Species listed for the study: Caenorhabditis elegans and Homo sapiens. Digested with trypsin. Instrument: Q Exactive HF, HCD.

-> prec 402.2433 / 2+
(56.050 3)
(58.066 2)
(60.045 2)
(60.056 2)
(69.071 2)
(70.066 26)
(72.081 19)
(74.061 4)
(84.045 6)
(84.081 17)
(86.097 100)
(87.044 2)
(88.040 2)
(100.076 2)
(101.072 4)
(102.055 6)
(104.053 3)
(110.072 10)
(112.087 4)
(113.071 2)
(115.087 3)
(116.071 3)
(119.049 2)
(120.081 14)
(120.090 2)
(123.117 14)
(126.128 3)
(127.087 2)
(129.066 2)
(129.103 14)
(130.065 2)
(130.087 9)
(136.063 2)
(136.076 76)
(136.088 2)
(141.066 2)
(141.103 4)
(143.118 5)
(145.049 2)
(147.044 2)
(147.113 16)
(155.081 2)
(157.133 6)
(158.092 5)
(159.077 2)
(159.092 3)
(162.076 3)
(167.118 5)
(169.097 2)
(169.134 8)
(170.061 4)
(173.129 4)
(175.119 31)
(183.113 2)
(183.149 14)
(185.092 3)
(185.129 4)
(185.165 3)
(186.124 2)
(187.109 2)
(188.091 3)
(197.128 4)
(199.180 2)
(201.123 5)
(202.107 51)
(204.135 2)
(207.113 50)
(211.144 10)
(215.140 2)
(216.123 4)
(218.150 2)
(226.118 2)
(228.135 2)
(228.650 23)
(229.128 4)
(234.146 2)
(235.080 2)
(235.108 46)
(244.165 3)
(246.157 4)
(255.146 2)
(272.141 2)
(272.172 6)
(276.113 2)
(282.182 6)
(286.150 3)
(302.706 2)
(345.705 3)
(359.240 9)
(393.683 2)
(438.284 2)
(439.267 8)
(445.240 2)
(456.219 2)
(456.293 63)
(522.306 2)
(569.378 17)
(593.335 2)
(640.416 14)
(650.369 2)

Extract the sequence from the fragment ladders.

Precursor neutral mass is 802.472 Da (m/z 402.2433, charge state 2+).

y-ion ladder, read starting at the C-terminus, from H2O plus a proton (19.018):
y1 175.119: +156.101 = R
y2 246.157: +71.038 = A
y3 359.240: +113.083 = L/I
y4 456.293: +97.053 = P
y5 569.378: +113.085 = L/I
y6 640.416: +71.038 = A
Gap from the last y ion to MH+: 163.06 = Y

b series | from N-terminus | start H+ (1.007):
b2 235.108: +234.101 = a gap consistent with A + Y, or F + S, or H + P
b4 445.240: +210.132 = a gap consistent with L/I + P
From: last b ion; to: whole peptide (MH+ - H2O); difference: 340.23 = a stretch that the mass alone does not identify

The matched peptide is YALPLAR, calculated mass 802.470 Da. These steps cannot tell L from I.

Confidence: 99%
Assignments: 175.119: y1 +R, 246.157: y2 +A, 359.240: y3 +L, 456.293: y4 +P, 228.650: y4²⁺, 569.378: y5 +L, 640.416: y6 +A, 235.108: b2 +YA, 445.240: b4 +LP, 158.092: y1-NH3, 229.128: y2-NH3, 438.284: y4-H2O, 439.267: y4-NH3, 207.113: a2, 157.133: internal AL-CO, 183.149: internal LP-CO, 185.129: internal AL, 211.144: internal LP, 282.182: internal ALP, 70.066: imm(P), 86.097: imm(L/I), 112.087: imm(R-NH3), 136.076: imm(Y)